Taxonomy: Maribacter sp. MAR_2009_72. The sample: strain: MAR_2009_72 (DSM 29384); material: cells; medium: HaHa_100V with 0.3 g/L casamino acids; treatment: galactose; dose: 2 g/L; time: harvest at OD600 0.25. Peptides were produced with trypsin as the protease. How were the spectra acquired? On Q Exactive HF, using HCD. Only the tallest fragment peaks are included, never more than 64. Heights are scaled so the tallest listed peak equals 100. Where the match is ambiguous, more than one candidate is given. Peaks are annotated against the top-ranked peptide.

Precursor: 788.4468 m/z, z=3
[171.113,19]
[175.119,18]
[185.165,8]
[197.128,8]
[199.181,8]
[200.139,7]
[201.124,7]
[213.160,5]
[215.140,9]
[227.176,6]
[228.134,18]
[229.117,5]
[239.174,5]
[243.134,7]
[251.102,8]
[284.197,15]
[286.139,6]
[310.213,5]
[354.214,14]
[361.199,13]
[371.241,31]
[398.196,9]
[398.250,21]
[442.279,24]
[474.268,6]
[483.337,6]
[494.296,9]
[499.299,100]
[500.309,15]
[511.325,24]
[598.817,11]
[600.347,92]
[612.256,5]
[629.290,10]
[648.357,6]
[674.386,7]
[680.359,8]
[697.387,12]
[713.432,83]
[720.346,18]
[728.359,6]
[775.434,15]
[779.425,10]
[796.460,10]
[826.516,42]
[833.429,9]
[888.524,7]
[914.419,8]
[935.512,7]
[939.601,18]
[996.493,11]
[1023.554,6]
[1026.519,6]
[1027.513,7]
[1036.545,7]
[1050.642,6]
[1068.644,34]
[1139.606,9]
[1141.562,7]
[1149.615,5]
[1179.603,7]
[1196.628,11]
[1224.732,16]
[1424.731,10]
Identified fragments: y1 175.119, y3 371.241, y4 442.279, y5 499.299, y6 600.347, y7 713.432, y8 826.516, y9 939.601, y10 1068.644, y12 1224.732, b2 171.113, b3 284.197, b5 511.325, b7 697.387, b8 796.460, b11 1139.606, b12 1196.628, b14 1424.731, y3-17 354.214, y10-18 1050.642, y15-18^2 775.434, b5-17 494.296, b7-17 680.359, b8-17 779.425, b12-17 1179.603, int VI-28 185.165, int PV 197.128, int LL-28 199.181, int IN-28 200.139, int VT 201.124, int VI 213.160, int LT 215.140, int LL 227.176, int IN 228.134, int EV 229.117, int EL 243.134, int GEV 286.139
Call: AVINIGEVTNQGVELLLTGAPVR
Probability correct: 99%
Also possible: -
Mods: none
Formula: C104H179N29O33
Theoretical neutral mass: 2362.3220 Da
Error: -1.5 ppm
Intensity explained: 76%
Bond coverage: 16 of 22
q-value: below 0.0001